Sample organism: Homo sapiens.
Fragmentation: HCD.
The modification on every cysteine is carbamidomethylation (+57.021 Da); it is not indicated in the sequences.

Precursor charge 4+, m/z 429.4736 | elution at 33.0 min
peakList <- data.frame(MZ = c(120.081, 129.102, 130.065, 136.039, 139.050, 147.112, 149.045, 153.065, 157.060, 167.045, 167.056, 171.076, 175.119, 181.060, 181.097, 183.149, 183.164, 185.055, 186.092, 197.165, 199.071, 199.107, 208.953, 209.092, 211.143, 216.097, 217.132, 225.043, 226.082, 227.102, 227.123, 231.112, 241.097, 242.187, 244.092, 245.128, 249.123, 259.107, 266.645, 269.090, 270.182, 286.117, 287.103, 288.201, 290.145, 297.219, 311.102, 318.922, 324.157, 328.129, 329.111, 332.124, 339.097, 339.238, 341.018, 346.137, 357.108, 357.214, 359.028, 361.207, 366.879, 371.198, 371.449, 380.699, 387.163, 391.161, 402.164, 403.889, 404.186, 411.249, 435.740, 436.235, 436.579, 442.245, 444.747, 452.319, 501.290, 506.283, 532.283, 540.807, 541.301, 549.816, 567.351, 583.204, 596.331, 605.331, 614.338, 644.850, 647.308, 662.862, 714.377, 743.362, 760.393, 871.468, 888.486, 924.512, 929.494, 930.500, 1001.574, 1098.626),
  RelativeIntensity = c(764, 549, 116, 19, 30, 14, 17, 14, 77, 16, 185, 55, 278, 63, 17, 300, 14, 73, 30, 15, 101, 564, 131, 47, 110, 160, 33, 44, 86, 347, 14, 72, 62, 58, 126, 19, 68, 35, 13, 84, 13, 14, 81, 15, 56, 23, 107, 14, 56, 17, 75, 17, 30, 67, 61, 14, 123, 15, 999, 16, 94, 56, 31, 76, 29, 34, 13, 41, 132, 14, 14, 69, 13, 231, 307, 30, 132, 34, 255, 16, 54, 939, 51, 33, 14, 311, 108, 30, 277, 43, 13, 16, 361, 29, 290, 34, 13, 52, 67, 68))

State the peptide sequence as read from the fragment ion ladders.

The precursor's neutral mass is 1713.865 Da, given m/z 429.4736 and charge 4+.

The y-ion series, read from the C-terminus, with a start of 19.018 (water plus a proton):
y1 175.119: +156.101 = R
y2 290.145: +115.026 = D
y3 404.186: +114.041 = N
y4 532.283: +128.097 = K
y5 647.308: +115.025 = D
y6 760.393: +113.085 = L/I
y7 888.486: +128.093 = K
y8 1001.574: +113.088 = L/I
y9 1098.626: +97.052 = P
Remaining mass between the last y ion and MH+: 616.25 = a stretch of undetermined residues

Reading the b ions from the N-terminus, with a proton (1.007) as the start:
b2 244.092: +243.085 = a gap that could be D + Q, or E + N, or G + W
b3 391.161: +147.069 = F

Joining the ladders at b 391.161 and y 1098.626: 226.09 = a gap that could be E + P

Together the steps give <243.085>F<226.09>PLKLDKNDR, with each open stretch written as its mass. Leu and Ile weigh the same, so both are written L.

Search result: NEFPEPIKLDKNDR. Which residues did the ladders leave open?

243.085 = NE (calculated 243.086)
226.09 = PE (calculated 226.095)
Peptide mass: 1713.869 Da (calculated).

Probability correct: 99%
Marked peaks: imm(F) at 120.08 | y1 at 175.12 | internal-PI-CO at 183.15 | internal-PE-CO at 199.11 | internal-PE-H2O at 209.09 | internal-PI at 211.14 | a2 at 216.10 | internal-FP-CO at 217.13 | b2-H2O at 226.08 | internal-PE at 227.10 | internal-IK at 242.19 | b2 at 244.09 | internal-FP at 245.13 | y4²⁺ at 266.65 | y2 at 290.15 | y5²⁺ at 324.16 | internal-PIK at 339.24 | internal-KLD at 357.21 | y9³⁺ at 366.88 | y6²⁺ at 380.70 | y3-NH3 at 387.16 | b3 at 391.16 | y3 at 404.19 | y7-H2O²⁺ at 435.74 | y7-NH3²⁺ at 436.24 | y11³⁺ at 442.25 | y7²⁺ at 444.75 | internal-PIKL at 452.32 | y8²⁺ at 501.29 | y4 at 532.28 | y9-H2O²⁺ at 540.81 | y9-NH3²⁺ at 541.30 | y9²⁺ at 549.82 | internal-PIKLD at 567.35 | y10-H2O²⁺ at 605.33 | y10²⁺ at 614.34 | y5 at 647.31 | y11²⁺ at 662.86 | y6-NH3 at 743.36 | y6 at 760.39 | y7-NH3 at 871.47 | y7 at 888.49 | y8 at 1001.57 | y9 at 1098.63